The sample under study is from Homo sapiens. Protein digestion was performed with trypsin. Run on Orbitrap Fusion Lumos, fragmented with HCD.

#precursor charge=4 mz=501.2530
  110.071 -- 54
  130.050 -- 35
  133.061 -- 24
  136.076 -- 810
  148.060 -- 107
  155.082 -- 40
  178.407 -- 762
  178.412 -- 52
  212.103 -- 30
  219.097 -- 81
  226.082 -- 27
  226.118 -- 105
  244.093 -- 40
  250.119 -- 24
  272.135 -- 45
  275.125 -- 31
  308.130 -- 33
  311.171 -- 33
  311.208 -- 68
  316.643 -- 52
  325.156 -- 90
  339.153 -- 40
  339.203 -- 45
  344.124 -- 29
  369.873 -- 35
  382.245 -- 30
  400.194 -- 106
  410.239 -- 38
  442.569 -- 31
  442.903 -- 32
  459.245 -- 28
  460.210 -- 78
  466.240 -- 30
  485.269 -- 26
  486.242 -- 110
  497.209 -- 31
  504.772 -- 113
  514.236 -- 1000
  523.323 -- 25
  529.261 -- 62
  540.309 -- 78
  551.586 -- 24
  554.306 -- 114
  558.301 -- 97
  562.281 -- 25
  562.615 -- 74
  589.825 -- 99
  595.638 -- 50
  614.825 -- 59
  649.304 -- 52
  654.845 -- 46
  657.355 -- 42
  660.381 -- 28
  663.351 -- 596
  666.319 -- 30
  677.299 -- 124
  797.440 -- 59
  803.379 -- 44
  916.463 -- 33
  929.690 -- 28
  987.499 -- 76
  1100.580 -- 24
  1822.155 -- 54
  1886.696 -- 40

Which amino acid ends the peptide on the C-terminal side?
Glutamate, written E.

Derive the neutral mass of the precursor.
Subtract 1.00728 from the m/z and multiply the result by 4: 2000.983 Da.

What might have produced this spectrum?
- RDQNYPGAIAIHHPNVAE [0.99]

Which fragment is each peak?
- 110.071: Imm-H
- 130.050: y1-H2O
- 136.076: Imm-Y
- 148.060: y1
- 155.082: internal PG
- 212.103: internal PN
- 219.097: y2
- 226.118: internal PGA
- 244.093: internal DQ
- 272.135: b2
- 275.125: internal HH
- 311.171: internal PNV
- 339.153: b5²⁺
- 339.203: internal PGAI
- 400.194: b3
- 410.239: internal PGAIA
- 442.569: y13³⁺
- 442.903: y13³⁺ 13C
- 459.245: internal AIHH
- 486.242: a4
- 497.209: b4-NH3
- 514.236: b4
- 523.323: internal PGAIAI
- 529.261: y5
- 562.281: b15³⁺
- 614.825: y12²⁺
- 649.304: a5
- 663.351: y13²⁺
- 666.319: y6
- 677.299: b5
- 803.379: y7
- 916.463: y8
- 987.499: y9
- 1100.580: y10

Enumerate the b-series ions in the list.
b2, b3, b4, b5 and b15.

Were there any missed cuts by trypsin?
n = 1; after R1.

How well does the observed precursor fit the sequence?
The calculated m/z comes out at 501.2527, for an error of +0.6 ppm.

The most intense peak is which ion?
The annotation at m/z 514.236 is b4, which stands for the first 4 residues (RDQN), charge 1+.